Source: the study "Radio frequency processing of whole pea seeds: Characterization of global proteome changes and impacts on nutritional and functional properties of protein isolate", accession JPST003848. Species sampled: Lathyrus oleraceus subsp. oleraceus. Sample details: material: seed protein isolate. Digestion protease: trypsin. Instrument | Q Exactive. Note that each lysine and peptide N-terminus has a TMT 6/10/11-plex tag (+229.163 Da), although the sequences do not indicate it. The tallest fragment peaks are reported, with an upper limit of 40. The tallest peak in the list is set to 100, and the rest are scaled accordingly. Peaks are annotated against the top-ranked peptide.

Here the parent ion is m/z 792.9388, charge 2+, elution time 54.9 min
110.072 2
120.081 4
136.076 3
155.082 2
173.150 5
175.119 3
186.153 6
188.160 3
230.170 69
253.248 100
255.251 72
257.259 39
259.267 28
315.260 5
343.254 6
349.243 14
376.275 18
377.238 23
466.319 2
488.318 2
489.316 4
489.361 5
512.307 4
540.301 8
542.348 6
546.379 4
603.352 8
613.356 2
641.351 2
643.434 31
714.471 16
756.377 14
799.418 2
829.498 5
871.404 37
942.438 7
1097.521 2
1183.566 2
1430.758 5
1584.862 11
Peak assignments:
376.275  y1 +K
489.361  y2 +L
546.379  y3 +G
643.434  y4 +P
714.471  y5 +A
829.498  y6 +D
377.238  b1 +F
540.301  b2 +Y
641.351  b3 +T
756.377  b4 +D
871.404  b5 +D
942.438  b6 +A
349.243  a1
512.307  a2
613.356  a3
1584.862  precursor
120.081  Imm-F
136.076  Imm-Y
230.170  whole tag
Match: FYTDDAPGLK
Match probability: 99%
Runners-up: none
Mods: only the fixed ones; Formula: C68[13C]8H115N13[15N]2O21; Calculated mass: 1583.8601 Da; Error: +1.9 ppm; Cleavages seen: 9 of 9; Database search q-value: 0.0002